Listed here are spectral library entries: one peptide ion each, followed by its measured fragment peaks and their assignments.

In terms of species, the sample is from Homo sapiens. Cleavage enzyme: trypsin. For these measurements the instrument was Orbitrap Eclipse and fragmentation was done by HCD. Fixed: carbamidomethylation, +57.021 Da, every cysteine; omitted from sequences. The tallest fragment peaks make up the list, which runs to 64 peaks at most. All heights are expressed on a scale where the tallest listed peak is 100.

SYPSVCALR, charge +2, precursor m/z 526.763
m/z 136.075 intensiteit 8 imm(Y)
m/z 143.117 intensiteit 3
m/z 157.097 intensiteit 5 int. PS-CO
m/z 167.081 intensiteit 3 int. PS-H2O
m/z 171.113 intensiteit 2
m/z 175.119 intensiteit 4 y1
m/z 178.086 intensiteit 3
m/z 185.092 intensiteit 10 int. PS
m/z 223.108 intensiteit 64 a2
m/z 249.160 intensiteit 1
m/z 251.103 intensiteit 7 b2
m/z 266.150 intensiteit 4 int. PSV-H2O
m/z 284.161 intensiteit 2 int. PSV
m/z 302.630 intensiteit 1
m/z 334.177 intensiteit 2
m/z 359.241 intensiteit 3 y3
m/z 392.710 intensiteit 2 y7-H2O^2
m/z 401.716 intensiteit 100 y7^2
m/z 483.247 intensiteit 1 y8^2
m/z 519.271 intensiteit 17 y4
m/z 604.252 intensiteit 6
m/z 605.253 intensiteit 7
m/z 618.339 intensiteit 22 y5
m/z 687.361 intensiteit 2 y6-H2O
m/z 705.371 intensiteit 42 y6
m/z 715.356 intensiteit 3
m/z 718.340 intensiteit 2
m/z 784.410 intensiteit 2 y7-H2O
m/z 785.400 intensiteit 2 y7-NH3
m/z 802.423 intensiteit 87 y7
m/z 880.406 intensiteit 1
m/z 881.400 intensiteit 5
P(correct): 0.99

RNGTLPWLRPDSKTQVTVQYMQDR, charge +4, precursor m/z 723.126
m/z 136.075 intensiteit 14 imm(Y)
m/z 159.092 intensiteit 10 imm(W)
m/z 173.129 intensiteit 12
m/z 175.119 intensiteit 19 y1
m/z 181.531 intensiteit 48
m/z 418.206 intensiteit 10 y3
m/z 520.953 intensiteit 18
m/z 529.630 intensiteit 12
m/z 542.303 intensiteit 16 b5
m/z 547.819 intensiteit 21 b9^2
m/z 549.247 intensiteit 33 y4
m/z 581.325 intensiteit 11
m/z 584.321 intensiteit 17 b15^3
m/z 584.988 intensiteit 11
m/z 608.011 intensiteit 36
m/z 608.342 intensiteit 51
m/z 611.672 intensiteit 20
m/z 618.002 intensiteit 11
m/z 630.332 intensiteit 21
m/z 639.350 intensiteit 17 b6
m/z 641.695 intensiteit 29
m/z 645.020 intensiteit 16
m/z 645.352 intensiteit 24 b11-NH3^2
m/z 645.677 intensiteit 30
m/z 645.989 intensiteit 15
m/z 651.024 intensiteit 11 b17^3
m/z 651.363 intensiteit 17 b17^3 isotope
m/z 653.854 intensiteit 35 b11^2
m/z 669.372 intensiteit 16
m/z 674.719 intensiteit 14
m/z 678.048 intensiteit 10
m/z 678.706 intensiteit 13
m/z 684.052 intensiteit 11 b18^3
m/z 697.377 intensiteit 24 b12^2
m/z 705.887 intensiteit 26
m/z 706.378 intensiteit 20
m/z 712.313 intensiteit 84 y5
m/z 714.356 intensiteit 12
m/z 715.113 intensiteit 16
m/z 718.639 intensiteit 13
m/z 718.869 intensiteit 18 p-NH3^4
m/z 719.124 intensiteit 51 p-NH3^4 isotope
m/z 719.374 intensiteit 28 p-NH3^4 2nd isotope
m/z 719.861 intensiteit 11
m/z 761.418 intensiteit 35 b13^2
m/z 797.436 intensiteit 12
m/z 797.932 intensiteit 23
m/z 803.433 intensiteit 21 b14-NH3^2
m/z 811.947 intensiteit 16 b14^2
m/z 823.343 intensiteit 14 y6-NH3
m/z 840.372 intensiteit 100 y6
m/z 842.368 intensiteit 13
m/z 875.973 intensiteit 19 b15^2
m/z 912.006 intensiteit 15
m/z 912.542 intensiteit 12
m/z 917.989 intensiteit 16
m/z 918.472 intensiteit 12
m/z 926.013 intensiteit 27
m/z 939.438 intensiteit 68 y7
m/z 954.983 intensiteit 10
m/z 967.037 intensiteit 11 b17-H2O^2
m/z 1040.486 intensiteit 95 y8
m/z 1139.557 intensiteit 25 y9
m/z 1908.645 intensiteit 14
P(correct): 0.99

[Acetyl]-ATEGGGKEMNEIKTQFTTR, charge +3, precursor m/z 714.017
m/z 129.101 intensiteit 51
m/z 133.042 intensiteit 42
m/z 136.075 intensiteit 23
m/z 175.118 intensiteit 23 y1
m/z 181.552 intensiteit 13
m/z 183.149 intensiteit 15
m/z 197.092 intensiteit 21 b2-H2O
m/z 202.082 intensiteit 12
m/z 203.102 intensiteit 10 int. TT
m/z 215.102 intensiteit 25 b2
m/z 235.143 intensiteit 11
m/z 326.134 intensiteit 15 b3-H2O
m/z 326.171 intensiteit 11
m/z 345.086 intensiteit 43
m/z 363.096 intensiteit 14
m/z 417.247 intensiteit 10
m/z 441.244 intensiteit 30 y7^2
m/z 497.787 intensiteit 14 y8^2
m/z 524.282 intensiteit 17 y4
m/z 599.638 intensiteit 21 y16^3
m/z 614.298 intensiteit 18
m/z 616.306 intensiteit 38
m/z 642.649 intensiteit 10 y17^3
m/z 647.332 intensiteit 18
m/z 652.341 intensiteit 26 y5
m/z 664.327 intensiteit 11
m/z 672.845 intensiteit 19
m/z 676.332 intensiteit 32 y11-NH3^2
m/z 676.667 intensiteit 50
m/z 695.354 intensiteit 11
m/z 704.862 intensiteit 13
m/z 708.013 intensiteit 33 p-H2O^3
m/z 729.867 intensiteit 10
m/z 749.368 intensiteit 12 y12^2
m/z 749.869 intensiteit 14 y12^2 isotope
m/z 750.368 intensiteit 15 y12^2 2nd isotope
m/z 753.387 intensiteit 94 y6
m/z 758.378 intensiteit 56
m/z 799.403 intensiteit 12
m/z 803.330 intensiteit 11
m/z 807.913 intensiteit 29
m/z 825.082 intensiteit 12
m/z 830.750 intensiteit 45
m/z 831.085 intensiteit 81
m/z 831.743 intensiteit 13
m/z 841.927 intensiteit 12 y14^2
m/z 853.412 intensiteit 17
m/z 870.439 intensiteit 24 y15^2
m/z 871.431 intensiteit 18
m/z 881.477 intensiteit 66 y7
m/z 889.448 intensiteit 43
m/z 898.950 intensiteit 100 y16^2
m/z 938.965 intensiteit 14
m/z 939.478 intensiteit 14
m/z 946.485 intensiteit 18
m/z 954.457 intensiteit 11 y17-H2O^2
m/z 954.965 intensiteit 17 y17-NH3^2
m/z 963.471 intensiteit 43 y17^2
m/z 994.565 intensiteit 24 y8
m/z 1014.002 intensiteit 11 y18^2
m/z 1075.447 intensiteit 11
m/z 1146.494 intensiteit 25
m/z 1214.571 intensiteit 15
m/z 1231.596 intensiteit 31
P(correct): 0.99

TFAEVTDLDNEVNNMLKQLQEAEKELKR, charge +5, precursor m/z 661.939
m/z 120.080 intensiteit 20 imm(F)
m/z 129.102 intensiteit 12
m/z 175.118 intensiteit 30 y1
m/z 181.554 intensiteit 21
m/z 201.086 intensiteit 34 int. AE
m/z 201.123 intensiteit 32 int. VT
m/z 221.128 intensiteit 100 a2
m/z 229.117 intensiteit 15 int. EV
m/z 230.076 intensiteit 18 int. DN
m/z 244.092 intensiteit 15 int. NE
m/z 249.123 intensiteit 39 b2
m/z 316.157 intensiteit 13
m/z 320.159 intensiteit 20 b3
m/z 359.118 intensiteit 18 int. DNE
m/z 421.209 intensiteit 12 a4
m/z 431.192 intensiteit 14 b4-H2O
m/z 445.194 intensiteit 18 int. EVTD
m/z 449.203 intensiteit 46 b4
m/z 530.251 intensiteit 14 b5-H2O
m/z 531.264 intensiteit 12
m/z 548.271 intensiteit 33 b5
m/z 565.768 intensiteit 29
m/z 605.778 intensiteit 12
m/z 614.294 intensiteit 97
m/z 631.312 intensiteit 13 b6-H2O
m/z 649.320 intensiteit 15 b6
m/z 654.306 intensiteit 14
m/z 658.024 intensiteit 49 y16^3
m/z 686.374 intensiteit 14 y11^2
m/z 691.048 intensiteit 73 y17^3
m/z 728.052 intensiteit 12
m/z 728.398 intensiteit 16
m/z 734.067 intensiteit 26 y18^3
m/z 734.725 intensiteit 26
m/z 750.433 intensiteit 31 y12^2
m/z 760.735 intensiteit 12
m/z 764.344 intensiteit 54 b7
m/z 766.397 intensiteit 18
m/z 766.736 intensiteit 32
m/z 772.076 intensiteit 45 y19^3
m/z 772.409 intensiteit 84 y19^3 isotope
m/z 799.078 intensiteit 15
m/z 802.476 intensiteit 16 y6
m/z 804.745 intensiteit 62
m/z 806.975 intensiteit 33 y13^2
m/z 810.421 intensiteit 55 y20^3
m/z 814.414 intensiteit 14
m/z 843.113 intensiteit 14
m/z 848.779 intensiteit 21
m/z 872.496 intensiteit 23 y14^2
m/z 873.512 intensiteit 25 y7
m/z 884.937 intensiteit 20
m/z 885.449 intensiteit 15
m/z 886.471 intensiteit 12 y22^3
m/z 886.787 intensiteit 23
m/z 920.478 intensiteit 29
m/z 930.015 intensiteit 14
m/z 978.027 intensiteit 24 y16-NH3^2
m/z 986.534 intensiteit 52 y16^2
m/z 1002.547 intensiteit 14 y8
m/z 1036.064 intensiteit 24 y17^2
m/z 1130.552 intensiteit 25
m/z 1150.520 intensiteit 18
m/z 1216.649 intensiteit 14
P(correct): 0.99